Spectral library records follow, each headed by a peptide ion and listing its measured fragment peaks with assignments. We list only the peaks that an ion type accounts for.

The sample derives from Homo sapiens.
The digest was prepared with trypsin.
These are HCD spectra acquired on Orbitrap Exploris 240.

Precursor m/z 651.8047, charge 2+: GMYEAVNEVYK
136.08 999 imm. Y
143.12 19 int(AV-CO)
147.11 80 y1+
161.07 193 a2+
171.11 20 int(AV)
189.07 92 b2+
214.12 21 int(VN)
244.09 86 int(NE)
265.12 184 int(YE-CO)
285.15 20 int(AVN)
292.17 22 y2-H2O+
293.11 174 int(YE)
310.18 162 y2+
343.16 130 int(VNE)
352.13 49 b3+
364.15 78 int(YEA)
409.25 69 y3+
414.20 87 int(EAVN)
442.23 24 int(VNEV)
506.22 16 int(NEVY)
538.29 44 y4+
635.30 19 y5-NH3+
751.40 127 y6+
822.44 320 y7+
933.46 52 y8-H2O+
951.48 204 y8+
1114.54 97 y9+
ID confidence: confident, 99%